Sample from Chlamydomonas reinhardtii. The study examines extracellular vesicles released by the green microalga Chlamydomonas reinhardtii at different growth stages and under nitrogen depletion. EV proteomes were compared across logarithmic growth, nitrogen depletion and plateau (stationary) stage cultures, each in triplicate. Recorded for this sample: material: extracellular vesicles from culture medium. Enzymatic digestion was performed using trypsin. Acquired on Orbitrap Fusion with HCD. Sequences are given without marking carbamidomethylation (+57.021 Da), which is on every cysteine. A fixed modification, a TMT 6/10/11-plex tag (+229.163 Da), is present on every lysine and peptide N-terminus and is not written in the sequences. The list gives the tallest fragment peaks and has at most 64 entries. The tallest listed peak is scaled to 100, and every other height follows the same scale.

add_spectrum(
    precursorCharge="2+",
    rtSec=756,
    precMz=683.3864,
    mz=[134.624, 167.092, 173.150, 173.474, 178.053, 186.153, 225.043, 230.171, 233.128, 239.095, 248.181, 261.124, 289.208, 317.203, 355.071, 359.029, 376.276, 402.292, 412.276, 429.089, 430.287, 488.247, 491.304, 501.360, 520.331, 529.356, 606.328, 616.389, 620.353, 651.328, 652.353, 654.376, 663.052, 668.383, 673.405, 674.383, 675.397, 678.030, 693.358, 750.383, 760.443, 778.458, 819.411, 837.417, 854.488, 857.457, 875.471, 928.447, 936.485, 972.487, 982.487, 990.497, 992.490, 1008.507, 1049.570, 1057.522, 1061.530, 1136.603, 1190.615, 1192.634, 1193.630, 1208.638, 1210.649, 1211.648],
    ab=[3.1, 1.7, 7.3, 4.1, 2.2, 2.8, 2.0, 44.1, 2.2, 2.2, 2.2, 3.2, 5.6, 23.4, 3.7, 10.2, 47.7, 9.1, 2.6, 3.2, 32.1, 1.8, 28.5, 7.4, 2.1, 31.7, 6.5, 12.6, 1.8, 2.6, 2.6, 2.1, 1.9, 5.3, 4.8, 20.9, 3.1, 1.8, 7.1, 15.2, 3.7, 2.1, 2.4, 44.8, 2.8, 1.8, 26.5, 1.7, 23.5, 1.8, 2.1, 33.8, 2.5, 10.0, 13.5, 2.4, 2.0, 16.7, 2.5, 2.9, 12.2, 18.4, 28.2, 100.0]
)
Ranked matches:
#1 SLVSGSDDK - 99%
Chemical formula: C52[13C]8H102N12[15N]2O21
Calculated mass: 1364.7553 Da
Explained intensity: 62%
Backbone bonds with an ion: 8 of 8
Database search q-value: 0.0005
Precursor neutral mass: 1364.758 Da
Ion assignments: 376.276: y1 | 491.304: y2 | 606.328: y3 | 693.358: y4 | 750.383: y5 | 837.417: y6 | 936.485: y7 | 1049.570: y8 | 317.203: b1 | 430.287: b2 | 529.356: b3 | 616.389: b4 | 673.405: b5 | 760.443: b6 | 875.471: b7 | 990.497: b8 | 819.411: y6-H2O | 412.276: b2-H2O | 857.457: b7-H2O | 972.487: b8-H2O | 289.208: a1 | 402.292: a2 | 501.360: a3 | 674.383: p-H2O++ | 230.171: tag ion